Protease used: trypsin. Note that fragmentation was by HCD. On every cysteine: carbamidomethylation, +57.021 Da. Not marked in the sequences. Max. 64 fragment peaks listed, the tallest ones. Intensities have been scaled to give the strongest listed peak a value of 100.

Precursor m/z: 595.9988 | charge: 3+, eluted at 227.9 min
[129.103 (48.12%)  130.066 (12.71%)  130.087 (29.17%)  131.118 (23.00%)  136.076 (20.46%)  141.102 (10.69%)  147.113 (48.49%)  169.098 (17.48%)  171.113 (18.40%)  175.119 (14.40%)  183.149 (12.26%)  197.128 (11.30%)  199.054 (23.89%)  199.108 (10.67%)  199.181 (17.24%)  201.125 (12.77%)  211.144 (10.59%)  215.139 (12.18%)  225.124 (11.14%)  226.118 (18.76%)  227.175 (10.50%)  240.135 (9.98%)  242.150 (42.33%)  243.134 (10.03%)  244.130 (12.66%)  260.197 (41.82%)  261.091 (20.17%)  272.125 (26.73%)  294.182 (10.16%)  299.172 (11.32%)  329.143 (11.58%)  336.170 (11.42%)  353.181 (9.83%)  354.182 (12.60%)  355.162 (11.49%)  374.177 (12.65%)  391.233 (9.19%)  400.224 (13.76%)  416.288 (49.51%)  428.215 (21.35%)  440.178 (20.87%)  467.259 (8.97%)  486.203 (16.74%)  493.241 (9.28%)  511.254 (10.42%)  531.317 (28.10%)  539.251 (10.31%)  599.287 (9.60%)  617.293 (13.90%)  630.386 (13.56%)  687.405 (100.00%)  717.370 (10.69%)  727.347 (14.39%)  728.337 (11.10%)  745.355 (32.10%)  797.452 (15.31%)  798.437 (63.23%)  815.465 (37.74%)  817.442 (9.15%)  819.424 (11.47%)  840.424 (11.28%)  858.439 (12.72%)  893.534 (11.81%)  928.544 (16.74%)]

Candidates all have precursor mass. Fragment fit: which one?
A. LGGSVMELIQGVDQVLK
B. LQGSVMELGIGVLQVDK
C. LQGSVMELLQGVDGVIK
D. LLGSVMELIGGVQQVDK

C, peptide LQGSVMELLQGVDGVIK. b and y ions matched in the spectrum: 3 for A, 6 for B, 12 for C and 2 for D.

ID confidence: 0.99
Peak assignments: y1-H2O at 129.103, y1-NH3 at 130.087, y1 at 147.113, internal LL-CO at 199.181, internal EL-CO at 215.139, b2-NH3 at 225.124, internal GSV-H2O at 226.118, internal LL at 227.175, b2 at 242.150, internal EL at 243.134, internal GSV at 244.130, y2 at 260.197, internal ME at 261.091, internal GVD at 272.125, b3 at 299.172, internal MEL at 374.177, y4 at 416.288, b5-H2O at 467.259, y5 at 531.317, b6-NH3 at 599.287, y6 at 630.386, y7 at 687.405, b7-H2O at 727.347, b7-NH3 at 728.337, b7 at 745.355, y8-H2O at 797.452, y8-NH3 at 798.437, y8 at 815.465, b8-H2O at 840.424, b8 at 858.439, y9 at 928.544